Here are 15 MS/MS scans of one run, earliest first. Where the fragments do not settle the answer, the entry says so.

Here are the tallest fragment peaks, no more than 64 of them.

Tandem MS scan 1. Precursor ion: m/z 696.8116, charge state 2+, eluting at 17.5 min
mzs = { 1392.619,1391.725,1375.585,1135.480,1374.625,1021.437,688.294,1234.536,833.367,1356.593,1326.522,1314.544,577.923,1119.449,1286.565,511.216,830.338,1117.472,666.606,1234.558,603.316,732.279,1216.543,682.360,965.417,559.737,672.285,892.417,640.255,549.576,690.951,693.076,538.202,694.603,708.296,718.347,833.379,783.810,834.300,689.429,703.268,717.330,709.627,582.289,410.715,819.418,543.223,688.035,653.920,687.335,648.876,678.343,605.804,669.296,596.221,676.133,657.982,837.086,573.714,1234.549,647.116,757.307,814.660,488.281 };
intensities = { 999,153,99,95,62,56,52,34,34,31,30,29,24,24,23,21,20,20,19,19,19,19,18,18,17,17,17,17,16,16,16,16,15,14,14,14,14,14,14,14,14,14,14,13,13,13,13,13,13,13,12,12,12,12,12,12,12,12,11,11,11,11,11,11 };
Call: GTVNGMDDR[Deamidated]NNAK, 0.35 / GTVNGMDDRN[Deamidated]NAK, 0.05
Annotation (top candidate):
- y9^2, 511.216
- b6-17, 543.223
- y10-17^2, 559.737
- y5, 603.316
- p-17^2, 688.294
- y6, 718.347
- y7, 833.379
- y9, 1021.437
- y10-18, 1117.472
- y10, 1135.480
- y11-18, 1216.543
- y11, 1234.549
- p, 1392.619

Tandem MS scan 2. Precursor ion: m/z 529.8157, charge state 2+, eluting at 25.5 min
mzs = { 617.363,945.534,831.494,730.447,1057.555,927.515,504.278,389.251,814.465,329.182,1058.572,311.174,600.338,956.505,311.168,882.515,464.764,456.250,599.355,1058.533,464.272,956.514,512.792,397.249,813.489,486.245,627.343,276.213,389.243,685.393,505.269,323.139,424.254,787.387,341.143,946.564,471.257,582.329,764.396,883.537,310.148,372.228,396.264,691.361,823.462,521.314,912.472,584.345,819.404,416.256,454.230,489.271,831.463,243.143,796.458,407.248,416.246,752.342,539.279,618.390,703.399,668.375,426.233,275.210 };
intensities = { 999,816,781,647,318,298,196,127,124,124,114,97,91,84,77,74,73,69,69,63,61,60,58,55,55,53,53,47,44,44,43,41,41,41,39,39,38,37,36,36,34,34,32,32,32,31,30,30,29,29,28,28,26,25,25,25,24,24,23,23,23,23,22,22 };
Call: INTIIDNKK, 0.99
Formula: C46H83N13O15
Monoisotopic mass: 1057.6132 Da
Bonds covered: 7 of 8
Annotation:
- NK internal, 243.143
- y2, 275.210
- b3-18, 311.174
- b3, 329.182
- y3-17, 372.228
- y3, 389.251
- y7-18^2, 407.248
- y7^2, 416.246
- b4-18, 424.254
- y8-18^2, 464.272
- y8-17^2, 464.764
- IDNK internal, 471.257
- y4, 504.278
- y5-18, 599.355
- y5-17, 600.338
- y5, 617.363
- y6, 730.447
- y7-18, 813.489
- y7-17, 814.465
- y7, 831.494
- y8, 945.534

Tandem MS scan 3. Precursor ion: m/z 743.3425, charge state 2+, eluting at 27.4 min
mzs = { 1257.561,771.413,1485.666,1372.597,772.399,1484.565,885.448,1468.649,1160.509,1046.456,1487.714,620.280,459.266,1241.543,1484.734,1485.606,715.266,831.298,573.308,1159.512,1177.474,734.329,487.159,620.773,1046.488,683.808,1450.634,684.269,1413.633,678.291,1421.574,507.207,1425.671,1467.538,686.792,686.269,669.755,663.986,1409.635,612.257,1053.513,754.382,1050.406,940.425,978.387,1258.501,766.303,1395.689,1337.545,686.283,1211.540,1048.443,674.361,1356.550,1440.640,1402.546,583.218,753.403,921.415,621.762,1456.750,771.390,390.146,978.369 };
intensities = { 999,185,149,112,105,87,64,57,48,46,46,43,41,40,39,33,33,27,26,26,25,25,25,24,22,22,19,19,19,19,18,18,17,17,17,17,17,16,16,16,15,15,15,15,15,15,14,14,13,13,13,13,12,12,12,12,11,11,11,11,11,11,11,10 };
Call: IDPN[Deamidated]C[Carbamidomethyl]NPTNGINR, 0.60 / IDPNC[Carbamidomethyl]N[Deamidated]PTNGINR, 0.40
Annotation (top candidate):
- y4, 459.266
- PN[Deamidated]C[Carbamidomethyl]N internal, 487.159
- y5, 573.308
- b5-18, 583.218
- y11-18^2, 620.280
- y11-17^2, 620.773
- y6, 674.361
- y12-17^2, 678.291
- y12^2, 686.792
- b6, 715.266
- p-18^2, 734.329
- y7-18, 753.403
- y7-17, 754.382
- y7, 771.413
- y8, 885.448
- y10, 1160.509
- y11, 1257.561
- y12, 1372.597
- p, 1485.666

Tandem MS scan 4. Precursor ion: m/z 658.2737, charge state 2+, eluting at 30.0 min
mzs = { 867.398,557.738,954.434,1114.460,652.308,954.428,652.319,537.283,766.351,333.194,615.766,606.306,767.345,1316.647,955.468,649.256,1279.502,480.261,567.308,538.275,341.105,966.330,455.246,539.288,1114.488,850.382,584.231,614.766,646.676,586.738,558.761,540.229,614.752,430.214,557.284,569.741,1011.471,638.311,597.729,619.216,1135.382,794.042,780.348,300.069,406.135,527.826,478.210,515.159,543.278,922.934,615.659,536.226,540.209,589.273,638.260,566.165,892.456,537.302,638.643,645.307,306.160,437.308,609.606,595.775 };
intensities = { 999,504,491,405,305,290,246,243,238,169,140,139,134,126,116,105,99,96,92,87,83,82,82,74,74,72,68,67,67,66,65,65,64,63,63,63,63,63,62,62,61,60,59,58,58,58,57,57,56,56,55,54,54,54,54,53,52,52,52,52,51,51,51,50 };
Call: SNC[Carbamidomethyl]STNN[Deamidated]GFWK, 0.99
Formula: C55H78N16O20S
Monoisotopic mass: 1314.5299 Da
Bonds covered: 9 of 10
Annotation:
- y2, 333.194
- y3, 480.261
- y4, 537.283
- y9^2, 557.738
- y10^2, 614.752
- y5, 652.308
- y6, 766.351
- y7-17, 850.382
- y7, 867.398
- y8, 954.434
- b9-17, 966.330
- y9, 1114.460

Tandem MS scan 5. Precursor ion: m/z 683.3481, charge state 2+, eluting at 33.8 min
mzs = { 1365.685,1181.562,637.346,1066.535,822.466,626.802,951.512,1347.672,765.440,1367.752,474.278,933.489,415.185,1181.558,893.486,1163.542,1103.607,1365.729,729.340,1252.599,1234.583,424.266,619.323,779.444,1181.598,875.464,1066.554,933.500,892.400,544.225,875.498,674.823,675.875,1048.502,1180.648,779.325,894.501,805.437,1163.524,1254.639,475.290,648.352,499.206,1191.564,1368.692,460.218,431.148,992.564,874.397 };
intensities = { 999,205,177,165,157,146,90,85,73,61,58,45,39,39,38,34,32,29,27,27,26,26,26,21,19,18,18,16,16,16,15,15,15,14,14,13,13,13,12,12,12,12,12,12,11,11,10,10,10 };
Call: LADDEGKYWLR, 0.99
Formula: C62H92N16O19
Monoisotopic mass: 1364.6725 Da
Bonds covered: 9 of 10
Protein's organism: Chryseobacterium nematophagum
Annotation:
- b4, 415.185
- y3, 474.278
- b5, 544.225
- y10^2, 626.802
- y4, 637.346
- p-17^2, 674.823
- b7, 729.340
- y5, 765.440
- y6-17, 805.437
- y6, 822.466
- b8-18, 874.397
- b8, 892.400
- y7-18, 933.489
- y7, 951.512
- y8, 1066.535
- y9-18, 1163.542
- y9, 1181.558
- b10, 1191.564
- y10-18, 1234.583
- y10, 1252.599
- p, 1365.685

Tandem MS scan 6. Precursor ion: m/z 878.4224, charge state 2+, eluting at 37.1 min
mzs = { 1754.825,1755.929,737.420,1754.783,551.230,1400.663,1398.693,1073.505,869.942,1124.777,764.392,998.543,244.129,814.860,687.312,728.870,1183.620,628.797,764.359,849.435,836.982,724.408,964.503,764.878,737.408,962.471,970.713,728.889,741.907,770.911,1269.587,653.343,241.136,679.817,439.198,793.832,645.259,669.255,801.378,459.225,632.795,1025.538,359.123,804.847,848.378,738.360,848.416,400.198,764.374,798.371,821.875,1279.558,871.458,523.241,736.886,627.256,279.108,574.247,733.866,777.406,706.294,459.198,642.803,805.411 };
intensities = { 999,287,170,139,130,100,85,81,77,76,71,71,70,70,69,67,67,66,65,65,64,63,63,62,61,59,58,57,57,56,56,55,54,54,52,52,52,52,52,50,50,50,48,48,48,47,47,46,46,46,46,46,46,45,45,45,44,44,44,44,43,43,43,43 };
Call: NNQ[Deamidated]SQNANFQFTTLK, 0.25 / N[Deamidated]NQSQNANFQFTTLK, 0.20 / NN[Deamidated]QSQNANFQFTTLK, 0.10 / NNQSQNANFQFTTLK with an M+1 precursor, 0.05
Annotation (top candidate):
- b6-18, 669.255
- y6, 737.420
- y13^2, 764.374
- y13^2 M+1, 764.878
- y8, 998.543
- y10, 1183.620
- y12, 1398.693

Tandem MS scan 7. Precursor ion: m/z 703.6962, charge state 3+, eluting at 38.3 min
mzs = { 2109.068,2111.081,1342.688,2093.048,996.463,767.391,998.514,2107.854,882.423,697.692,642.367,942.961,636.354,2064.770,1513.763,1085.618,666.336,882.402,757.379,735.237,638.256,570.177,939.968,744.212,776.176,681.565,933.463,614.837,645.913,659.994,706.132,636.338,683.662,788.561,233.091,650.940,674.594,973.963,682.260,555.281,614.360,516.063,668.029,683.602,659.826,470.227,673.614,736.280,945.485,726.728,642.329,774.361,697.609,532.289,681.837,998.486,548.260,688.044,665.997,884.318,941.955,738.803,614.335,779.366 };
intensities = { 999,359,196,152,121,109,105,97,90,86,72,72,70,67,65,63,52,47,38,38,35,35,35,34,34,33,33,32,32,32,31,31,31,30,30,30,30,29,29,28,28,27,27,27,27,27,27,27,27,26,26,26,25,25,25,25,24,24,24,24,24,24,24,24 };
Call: IIDKKGQ[Deamidated]SELNDMSNFIR, 0.80
Annotation:
- y4-17, 532.289
- y9^2, 555.281
- b11^2, 614.335
- b11^2 M+1, 614.837
- y5, 636.354
- p-18^3, 697.692
- y6, 767.391
- y7, 882.423
- y16^2, 941.955
- y8, 996.463
- y17^2, 998.486
- b12, 1342.688
- p, 2109.068

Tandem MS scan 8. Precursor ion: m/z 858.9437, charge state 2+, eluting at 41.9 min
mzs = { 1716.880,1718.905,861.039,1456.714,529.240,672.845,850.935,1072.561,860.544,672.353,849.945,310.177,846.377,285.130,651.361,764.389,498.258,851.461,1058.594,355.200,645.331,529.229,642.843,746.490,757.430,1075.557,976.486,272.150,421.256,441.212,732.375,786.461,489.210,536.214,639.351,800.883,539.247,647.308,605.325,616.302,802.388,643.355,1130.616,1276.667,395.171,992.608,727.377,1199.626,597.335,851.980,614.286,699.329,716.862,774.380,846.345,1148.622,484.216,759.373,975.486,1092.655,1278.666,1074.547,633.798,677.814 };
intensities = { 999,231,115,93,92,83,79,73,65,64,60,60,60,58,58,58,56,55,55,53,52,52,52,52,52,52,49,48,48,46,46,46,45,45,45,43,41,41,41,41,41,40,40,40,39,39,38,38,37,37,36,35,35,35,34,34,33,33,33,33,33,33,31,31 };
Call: FLNGNVVKFQ[Deamidated]QMYK, 0.45 / FLNGNVVKFQQ[Deamidated]MYK, 0.10
Annotation (top candidate):
- y2, 310.177
- y3, 441.212
- b5-17, 529.240
- b6, 645.331
- b7-17, 727.377
- p-18^2, 849.945
- y8, 1072.561
- b10-18, 1130.616
- b10, 1148.622
- b11, 1276.667
- y12, 1456.714
- p, 1716.880

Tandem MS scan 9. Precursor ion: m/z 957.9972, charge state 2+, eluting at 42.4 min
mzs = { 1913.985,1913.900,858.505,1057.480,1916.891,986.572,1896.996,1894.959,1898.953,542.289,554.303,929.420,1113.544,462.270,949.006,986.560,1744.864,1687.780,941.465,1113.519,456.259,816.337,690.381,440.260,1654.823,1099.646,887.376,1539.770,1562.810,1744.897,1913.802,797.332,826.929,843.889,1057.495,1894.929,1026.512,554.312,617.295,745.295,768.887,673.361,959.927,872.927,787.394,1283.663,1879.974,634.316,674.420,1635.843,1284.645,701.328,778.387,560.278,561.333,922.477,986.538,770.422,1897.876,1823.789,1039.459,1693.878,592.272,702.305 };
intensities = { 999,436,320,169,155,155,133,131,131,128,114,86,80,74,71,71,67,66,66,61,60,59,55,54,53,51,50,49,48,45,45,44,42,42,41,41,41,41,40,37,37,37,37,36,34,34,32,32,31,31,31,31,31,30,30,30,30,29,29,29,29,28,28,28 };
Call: VYISNIGTSN[Ammonia-loss]INISPSPR, 0.30
Annotation:
- y4, 456.259
- b5-17, 560.278
- b6-17, 673.361
- b6, 690.381
- y7, 770.422
- y16^2, 826.929
- p-18^2, 949.006
- y15, 1539.770
- y16-17, 1635.843

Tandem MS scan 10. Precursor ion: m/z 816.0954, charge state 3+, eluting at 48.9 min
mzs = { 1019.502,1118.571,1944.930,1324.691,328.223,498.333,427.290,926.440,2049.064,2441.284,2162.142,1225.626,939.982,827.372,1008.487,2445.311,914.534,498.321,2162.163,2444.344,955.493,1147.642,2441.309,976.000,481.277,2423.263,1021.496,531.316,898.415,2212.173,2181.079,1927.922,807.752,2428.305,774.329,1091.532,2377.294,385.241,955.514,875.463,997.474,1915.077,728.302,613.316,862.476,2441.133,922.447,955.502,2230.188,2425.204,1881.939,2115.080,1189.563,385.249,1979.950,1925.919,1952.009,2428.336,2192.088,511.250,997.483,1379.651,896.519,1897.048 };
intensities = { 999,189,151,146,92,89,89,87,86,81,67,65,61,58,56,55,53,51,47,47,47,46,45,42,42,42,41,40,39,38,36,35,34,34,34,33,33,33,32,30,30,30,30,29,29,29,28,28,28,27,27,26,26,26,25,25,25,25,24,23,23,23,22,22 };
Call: TLIVGAQTAGC[Carbamidomethyl]VGVVPM[Oxidation]QC[Carbamidomethyl]LQVK with an M+1 precursor, 0.55
Annotation:
- b3, 328.223
- b4, 427.290
- PM[Oxidation]QC[Carbamidomethyl]LQ internal, 774.329
- y7, 922.447
- y8-64, 955.502
- y8, 1019.502
- y9, 1118.571
- y18-17, 1944.930

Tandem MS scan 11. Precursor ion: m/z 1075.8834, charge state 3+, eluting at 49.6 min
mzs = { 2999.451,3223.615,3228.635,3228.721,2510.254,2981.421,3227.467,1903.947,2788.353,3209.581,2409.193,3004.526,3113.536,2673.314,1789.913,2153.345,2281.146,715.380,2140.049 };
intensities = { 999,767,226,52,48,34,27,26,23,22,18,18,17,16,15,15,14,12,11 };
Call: LIPNNYTGAYTLNGGGAC[Carbamidomethyl]PSLTQ[Deamidated]PIKFEVK with an M+1 precursor, 0.55
Annotation:
- b6, 715.380
- y17, 1789.913
- y18, 1903.947
- y21, 2281.146
- y23, 2409.193
- y24, 2510.254
- y25, 2673.314
- y28-17, 2981.421

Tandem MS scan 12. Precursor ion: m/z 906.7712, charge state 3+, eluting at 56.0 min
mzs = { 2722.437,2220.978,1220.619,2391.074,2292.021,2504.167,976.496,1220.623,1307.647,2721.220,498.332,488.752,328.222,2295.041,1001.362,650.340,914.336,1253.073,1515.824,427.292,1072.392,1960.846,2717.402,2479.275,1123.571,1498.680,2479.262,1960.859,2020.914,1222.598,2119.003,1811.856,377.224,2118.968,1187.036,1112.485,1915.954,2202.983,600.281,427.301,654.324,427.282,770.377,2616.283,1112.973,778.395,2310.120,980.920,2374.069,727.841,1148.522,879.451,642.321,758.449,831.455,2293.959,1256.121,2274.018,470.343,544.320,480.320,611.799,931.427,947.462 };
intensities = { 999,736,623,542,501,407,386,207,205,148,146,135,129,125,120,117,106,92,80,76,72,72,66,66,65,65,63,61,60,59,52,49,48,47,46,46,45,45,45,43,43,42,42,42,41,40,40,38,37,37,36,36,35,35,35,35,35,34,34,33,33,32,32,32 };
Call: TLIVAPYTTHC[Trioxidation]YSPFPTQC[Carbamidomethyl]LMVK, 0.80
Annotation:
- b3, 328.222
- y3, 377.224
- b4, 427.292
- b5-18, 480.320
- y8^2, 488.752
- b5, 498.332
- PYTTH internal, 600.281
- y5, 650.340
- y11^2, 654.324
- b7, 758.449
- y6, 778.395
- y7, 879.451
- y8, 976.496
- y16^2, 980.920
- y9, 1123.571
- y20-18^2, 1187.036
- y10, 1220.619
- y11, 1307.647
- b13, 1498.680
- y16, 1960.859
- y18-18, 2202.983
- y18, 2220.978
- y19-18, 2274.018
- y19, 2292.021
- y20-17, 2374.069
- y20, 2391.074
- y21, 2504.167

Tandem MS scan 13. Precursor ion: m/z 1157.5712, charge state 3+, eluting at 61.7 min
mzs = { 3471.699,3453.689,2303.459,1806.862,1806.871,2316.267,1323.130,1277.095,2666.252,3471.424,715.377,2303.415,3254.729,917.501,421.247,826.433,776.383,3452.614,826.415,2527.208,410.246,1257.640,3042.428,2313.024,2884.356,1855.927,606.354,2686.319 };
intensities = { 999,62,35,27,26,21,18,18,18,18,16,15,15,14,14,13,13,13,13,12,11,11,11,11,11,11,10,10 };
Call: AGVTVASFALNGGQNYIYENGSTDLTGYSVVSSK with an M+1 precursor, 0.60
Annotation:
- b5-18, 410.246
- y6, 606.354
- b8-18, 715.377
- y8, 826.433
- b10, 917.501
- y24^2, 1277.095
- y17, 1806.862
- y25, 2666.252
- y27, 2884.356
- y29, 3042.428

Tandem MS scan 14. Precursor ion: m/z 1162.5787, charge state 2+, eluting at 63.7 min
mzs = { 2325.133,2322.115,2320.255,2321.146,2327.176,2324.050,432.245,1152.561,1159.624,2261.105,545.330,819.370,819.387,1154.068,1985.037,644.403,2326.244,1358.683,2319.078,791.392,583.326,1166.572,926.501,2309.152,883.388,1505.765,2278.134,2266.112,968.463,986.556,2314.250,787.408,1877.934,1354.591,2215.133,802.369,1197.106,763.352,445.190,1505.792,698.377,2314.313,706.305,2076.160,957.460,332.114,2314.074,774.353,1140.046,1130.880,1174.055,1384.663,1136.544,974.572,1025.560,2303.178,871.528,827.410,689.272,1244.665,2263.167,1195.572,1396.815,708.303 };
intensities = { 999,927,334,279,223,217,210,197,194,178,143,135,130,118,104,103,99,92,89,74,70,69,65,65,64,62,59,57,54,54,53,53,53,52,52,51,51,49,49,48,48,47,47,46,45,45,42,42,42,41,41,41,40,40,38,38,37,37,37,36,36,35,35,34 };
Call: SDEIFNIFNSGNN[Deamidated]GGIVIGDLK, 0.98
Formula: C102H158N26O36
Monoisotopic mass: 2323.1332 Da
Bonds covered: 11 of 21
Annotation:
- b3, 332.114
- y4, 432.245
- b4, 445.190
- y5, 545.330
- y6, 644.403
- b6-17, 689.272
- b6, 706.305
- a7, 791.392
- b7-17, 802.369
- b7, 819.387
- y9, 871.528
- y10, 986.556
- p-17^2, 1154.068
- y13, 1244.665
- y14, 1358.683
- y15, 1505.765

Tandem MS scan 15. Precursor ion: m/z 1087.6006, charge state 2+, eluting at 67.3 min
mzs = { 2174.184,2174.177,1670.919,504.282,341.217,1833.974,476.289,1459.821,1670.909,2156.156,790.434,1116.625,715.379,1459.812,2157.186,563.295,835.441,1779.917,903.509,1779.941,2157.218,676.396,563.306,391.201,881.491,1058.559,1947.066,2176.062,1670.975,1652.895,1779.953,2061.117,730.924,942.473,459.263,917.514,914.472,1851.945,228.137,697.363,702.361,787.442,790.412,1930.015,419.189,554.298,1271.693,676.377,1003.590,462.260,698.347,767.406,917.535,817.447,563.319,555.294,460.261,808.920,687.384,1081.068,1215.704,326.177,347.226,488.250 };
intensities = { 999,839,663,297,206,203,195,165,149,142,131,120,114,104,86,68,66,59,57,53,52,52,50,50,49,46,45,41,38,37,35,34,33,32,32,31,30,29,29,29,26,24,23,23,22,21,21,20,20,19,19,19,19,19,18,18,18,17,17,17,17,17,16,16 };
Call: INLYPNPFVNVINITDISK, 0.99
Formula: C101H160N24O29
Monoisotopic mass: 2173.1783 Da
Bonds covered: 14 of 18
Protein's organism: Chryseobacterium nematophagum
Annotation:
- b2, 228.137
- b3, 341.217
- y3, 347.226
- NLY internal, 391.201
- y4, 462.260
- a4, 476.289
- NLYP internal, 488.250
- b4, 504.282
- PNPFV internal, 555.294
- y5, 563.306
- y6, 676.396
- a6, 687.384
- b6-18, 697.363
- b6-17, 698.347
- b6, 715.379
- y14^2, 787.442
- y7, 790.434
- y8, 903.509
- b8-17, 942.473
- b9, 1058.559
- y10, 1116.625
- y11, 1215.704
- b11, 1271.693
- y13, 1459.812
- y15-18, 1652.895
- y15, 1670.909
- y16, 1833.974
- y17-17, 1930.015
- y17, 1947.066
- y18, 2061.117
- p, 2174.184

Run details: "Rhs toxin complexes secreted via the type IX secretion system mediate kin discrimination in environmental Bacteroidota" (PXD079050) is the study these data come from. organism=Chryseobacterium nematophagum. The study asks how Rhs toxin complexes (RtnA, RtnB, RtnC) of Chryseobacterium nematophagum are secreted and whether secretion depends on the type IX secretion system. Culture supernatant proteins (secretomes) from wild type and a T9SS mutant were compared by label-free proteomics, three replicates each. Recorded for this sample: material: culture supernatant (secreted proteins); genotype: wild type; time: overnight culture; extract: TCA precipitation. The digest was prepared with trypsin. Mass spectrometer used: timsTOF HT.